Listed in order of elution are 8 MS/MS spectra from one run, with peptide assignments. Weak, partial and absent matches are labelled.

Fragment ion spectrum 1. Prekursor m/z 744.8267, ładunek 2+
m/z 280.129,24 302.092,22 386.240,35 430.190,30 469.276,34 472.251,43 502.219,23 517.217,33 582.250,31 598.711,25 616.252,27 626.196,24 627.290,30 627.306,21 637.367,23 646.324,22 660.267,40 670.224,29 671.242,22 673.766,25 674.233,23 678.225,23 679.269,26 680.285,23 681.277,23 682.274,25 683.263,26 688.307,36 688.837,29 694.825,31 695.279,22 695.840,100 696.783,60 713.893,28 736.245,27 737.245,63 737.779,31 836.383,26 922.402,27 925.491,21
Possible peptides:
1. KEKT(+79.97)PATT(+79.97)PEAR | 90%
2. KEKT(+79.97)PAT(+79.97)TPEAR | 5%
The doubt is over which residue is modified.
Mods: phosphorylation on T4 and phosphorylation on T8
Mass error: -2.3 ppm
Cleavages seen: 5 of 11
Source protein: THO complex subunit 2 (THOC2, Q8NI27)
Annotated peaks (top candidate):
mz,ion
695.840,precursor-H3PO4++
472.251,y4
386.240,b3
469.276,b4-H3PO4
922.402,y8
616.252,y10++
836.383,b7
637.367,b6-H3PO4

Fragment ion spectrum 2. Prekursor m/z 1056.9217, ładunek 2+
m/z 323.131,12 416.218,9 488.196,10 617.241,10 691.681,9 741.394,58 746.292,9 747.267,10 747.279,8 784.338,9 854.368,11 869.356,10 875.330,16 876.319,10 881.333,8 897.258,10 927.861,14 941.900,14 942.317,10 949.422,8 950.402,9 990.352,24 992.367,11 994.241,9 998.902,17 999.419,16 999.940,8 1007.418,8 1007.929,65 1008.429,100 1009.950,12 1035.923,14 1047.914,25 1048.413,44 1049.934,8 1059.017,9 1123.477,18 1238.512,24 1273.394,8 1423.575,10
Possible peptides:
1. DDKEEEEDGTGS(+79.97)PQLNNR | 85%
Mods: phosphorylation on S12
Mass error: +0.4 ppm
Cleavages seen: 8 of 17
Source protein: Beta-arrestin-1 (ARRB1, P49407)
Annotated peaks:
mz,ion
1008.429,precursor-H3PO4++ M+1
1007.929,precursor-H3PO4++
741.394,y6
1048.413,precursor-NH3++
1047.914,precursor-H2O++
990.352,b8
1238.512,y11
1123.477,y10
875.330,b7
999.419,y17++
941.900,y16++
488.196,b4
617.241,b5
746.292,b6
950.402,y17-H3PO4++

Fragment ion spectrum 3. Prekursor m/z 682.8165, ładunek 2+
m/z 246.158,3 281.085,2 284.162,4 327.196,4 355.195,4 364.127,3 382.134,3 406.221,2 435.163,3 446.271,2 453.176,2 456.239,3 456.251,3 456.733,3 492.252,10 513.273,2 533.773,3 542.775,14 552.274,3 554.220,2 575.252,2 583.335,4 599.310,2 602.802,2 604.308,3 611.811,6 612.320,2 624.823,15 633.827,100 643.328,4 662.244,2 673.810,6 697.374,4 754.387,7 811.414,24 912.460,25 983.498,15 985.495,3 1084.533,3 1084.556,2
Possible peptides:
1. S(+79.97)LTATGGNHVTAR | 99%
Mods: phosphorylation on S1
Mass error: -4.5 ppm
Cleavages seen: 10 of 12
Source protein: Filamin-C (FLNC, Q14315)
Annotated peaks:
mz,ion
633.827,precursor-H3PO4++
912.460,y9
811.414,y8
983.498,y10
542.775,y11++
492.252,y10++
754.387,y7
673.810,precursor-H2O++
284.162,b3-H3PO4
697.374,y6
355.195,b4-H3PO4
583.335,y5
382.134,b3
435.163,b4-H2O
533.773,y11-H2O++
456.733,y9++
364.127,b3-H2O
456.251,b5-H3PO4
246.158,y2
446.271,y4
1084.556,y11
453.176,b4
599.310,y12++
281.085,b2
513.273,b6-H3PO4
554.220,b5

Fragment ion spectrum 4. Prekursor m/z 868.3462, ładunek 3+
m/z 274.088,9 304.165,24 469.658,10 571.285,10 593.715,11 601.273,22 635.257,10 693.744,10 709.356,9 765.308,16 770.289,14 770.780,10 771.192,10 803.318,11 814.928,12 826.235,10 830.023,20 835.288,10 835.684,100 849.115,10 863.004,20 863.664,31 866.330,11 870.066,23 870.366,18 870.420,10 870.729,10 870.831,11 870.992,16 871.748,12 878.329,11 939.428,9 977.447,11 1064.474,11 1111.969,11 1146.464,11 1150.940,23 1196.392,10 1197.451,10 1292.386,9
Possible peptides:
1. RGSQS(+79.97)DEDSC(+57.02)SLHSQTLSEDER | 30%
2. RGS(+79.97)QSDEDSC(+57.02)SLHSQTLSEDER | 30%
3. RGSQSDEDSC(+57.02)S(+79.97)LHSQTLSEDER | 15%
4. RGSQSDEDS(+79.97)C(+57.02)SLHSQTLSEDER | 15%
The doubt is over which residue is modified.
Source protein: BLOC-2 complex member HPS5 (HPS5, Q9UPZ3)
Annotated peaks (top candidate):
mz,ion
835.684,precursor-H3PO4+++
304.165,y2
601.273,y10++
770.289,b13++
977.447,y8
1064.474,y9
1146.464,y20-H3PO4++
635.257,y5

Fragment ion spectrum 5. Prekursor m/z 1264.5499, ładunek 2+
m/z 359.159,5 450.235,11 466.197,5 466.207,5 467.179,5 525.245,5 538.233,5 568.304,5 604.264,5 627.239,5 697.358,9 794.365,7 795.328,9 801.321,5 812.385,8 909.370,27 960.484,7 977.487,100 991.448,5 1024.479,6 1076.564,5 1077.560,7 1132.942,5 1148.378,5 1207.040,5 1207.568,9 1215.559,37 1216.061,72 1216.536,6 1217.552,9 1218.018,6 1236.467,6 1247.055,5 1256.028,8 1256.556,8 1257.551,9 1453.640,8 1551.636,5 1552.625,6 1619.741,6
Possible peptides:
1. GKLS(+79.97)AEENPDDSEVPSSSGINSTK | 90%
Mods: phosphorylation on S4
Mass error: -4.4 ppm
Cleavages seen: 6 of 23
Source protein: General transcription factor 3C polypeptide 3 (GTF3C3, Q9Y5Q9)
Annotated peaks:
mz,ion
977.487,y10
1216.061,precursor-H3PO4++ M+1
1215.559,precursor-H3PO4++
909.370,b8
795.328,b7
697.358,b7-H3PO4
1256.028,precursor-NH3++
1453.640,b14-H3PO4
1619.741,y16
1236.467,b11
1551.636,b14
1076.564,y11
359.159,PSSS internal
466.207,b4
991.448,b20-H3PO4++
568.304,b6-H3PO4

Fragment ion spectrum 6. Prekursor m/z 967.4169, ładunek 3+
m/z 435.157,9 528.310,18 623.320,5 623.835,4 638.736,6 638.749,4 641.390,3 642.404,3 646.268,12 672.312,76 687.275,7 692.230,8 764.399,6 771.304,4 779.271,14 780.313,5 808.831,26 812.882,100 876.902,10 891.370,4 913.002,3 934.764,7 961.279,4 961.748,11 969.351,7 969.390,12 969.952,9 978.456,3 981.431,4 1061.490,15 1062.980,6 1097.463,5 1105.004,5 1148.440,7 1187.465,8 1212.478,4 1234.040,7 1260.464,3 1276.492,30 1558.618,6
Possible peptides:
1. M(+15.99)AESPC(+57.02)SPSGQQPPSPPS(+79.97)PDELPANVK | 90%
Mods: oxidation on M1, carbamidomethylation on C6 and phosphorylation on S18
Mass error: -4.0 ppm
Cleavages seen: 8 of 26
Source protein: Protein scribble homolog (SCRIB, Q14160)
Annotated peaks:
mz,ion
812.882,y15++
672.312,y12++
1276.492,b12
528.310,y5
1061.490,y20++
779.271,b7
961.748,precursor-NH3+++
876.902,y16++
435.157,b4
692.230,b6
1148.440,b11
934.764,precursor-H3PO4+++
623.320,y12-H3PO4++
1105.004,y21++
641.390,y6

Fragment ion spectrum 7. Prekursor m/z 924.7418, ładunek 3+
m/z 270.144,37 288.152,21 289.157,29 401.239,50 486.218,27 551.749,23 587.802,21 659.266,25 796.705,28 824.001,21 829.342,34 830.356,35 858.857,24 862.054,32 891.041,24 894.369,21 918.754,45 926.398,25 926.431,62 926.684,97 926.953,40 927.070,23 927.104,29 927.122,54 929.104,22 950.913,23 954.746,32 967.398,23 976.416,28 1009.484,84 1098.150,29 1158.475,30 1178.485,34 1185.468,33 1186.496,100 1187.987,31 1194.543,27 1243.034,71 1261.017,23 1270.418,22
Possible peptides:
1. TSVLGGGEDGIEPVS(+79.97)PPEGMTEPGHSR | 45%
2. TSVLGGGEDGIEPVSPPEGMT(+79.97)EPGHSR | 10%
3. TSVLGGGEDGIEPVSPPEGMTEPGHS(+79.97)R | 5%
The doubt is over which residue is modified.
Annotated peaks (top candidate):
mz,ion
1186.496,y23++
1243.034,y24++
401.239,b4
918.754,precursor-H2O+++
270.144,b3-H2O
829.342,y15++
1194.543,b13-H2O
486.218,y9++
288.152,b3

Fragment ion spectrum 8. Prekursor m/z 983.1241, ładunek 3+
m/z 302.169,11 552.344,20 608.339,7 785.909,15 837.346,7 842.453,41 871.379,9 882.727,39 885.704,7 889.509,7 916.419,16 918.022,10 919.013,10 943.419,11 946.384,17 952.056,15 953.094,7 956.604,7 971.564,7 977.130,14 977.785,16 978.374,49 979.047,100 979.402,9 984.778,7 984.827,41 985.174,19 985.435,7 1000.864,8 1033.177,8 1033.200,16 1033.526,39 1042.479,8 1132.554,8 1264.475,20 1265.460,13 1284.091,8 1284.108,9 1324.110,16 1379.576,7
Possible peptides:
1. KPQVVPPPQQNDLEIPES(+79.97)PTYENFT | 85%
2. KPQVVPPPQQNDLEIPESPTY(+79.97)ENFT | 5%
The doubt is over which residue is modified.
Mods: phosphorylation on S18
Mass error: -6.2 ppm
Cleavages seen: 6 of 24
Source protein: T-lymphocyte surface antigen Ly-9 (LY9, Q9HBG7)
Annotated peaks (top candidate):
mz,ion
842.453,b15++
552.344,b5
1264.475,y10
785.909,b14++
977.130,precursor-H2O+++
871.379,y7
1284.108,b22++
971.564,b9

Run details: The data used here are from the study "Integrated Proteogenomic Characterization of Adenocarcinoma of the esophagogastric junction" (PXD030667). The origin of the sample is Homo sapiens. The proteins had been digested by trypsin. Instrument used: autoflex.